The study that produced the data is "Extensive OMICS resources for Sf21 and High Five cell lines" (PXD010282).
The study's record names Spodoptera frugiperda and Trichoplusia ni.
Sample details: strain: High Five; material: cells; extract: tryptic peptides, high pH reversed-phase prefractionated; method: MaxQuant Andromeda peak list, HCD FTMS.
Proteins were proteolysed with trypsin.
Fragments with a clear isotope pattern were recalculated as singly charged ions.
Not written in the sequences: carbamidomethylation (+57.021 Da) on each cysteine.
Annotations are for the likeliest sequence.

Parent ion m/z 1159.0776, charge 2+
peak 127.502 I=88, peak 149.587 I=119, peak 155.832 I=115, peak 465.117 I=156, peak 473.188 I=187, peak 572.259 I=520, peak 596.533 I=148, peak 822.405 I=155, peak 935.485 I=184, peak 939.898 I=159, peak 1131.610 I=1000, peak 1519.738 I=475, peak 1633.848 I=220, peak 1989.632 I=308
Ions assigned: 822.405: y7, 935.485: y8 +I, 1131.610: y10 +PV, 1519.738: y14, 473.188: b4, 572.259: b5 +V
Best match: IEDDVLITDGDPVILTDSCVK (very likely)
Modifications: only the fixed ones
Elemental formula: C99H165N23O38S
Share of listed intensity explained: 66%
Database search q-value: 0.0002
Measured neutral mass: 2316.141 Da
Stretches of unproven order: I1-D4, T8-D11, P12-V13, L15-K21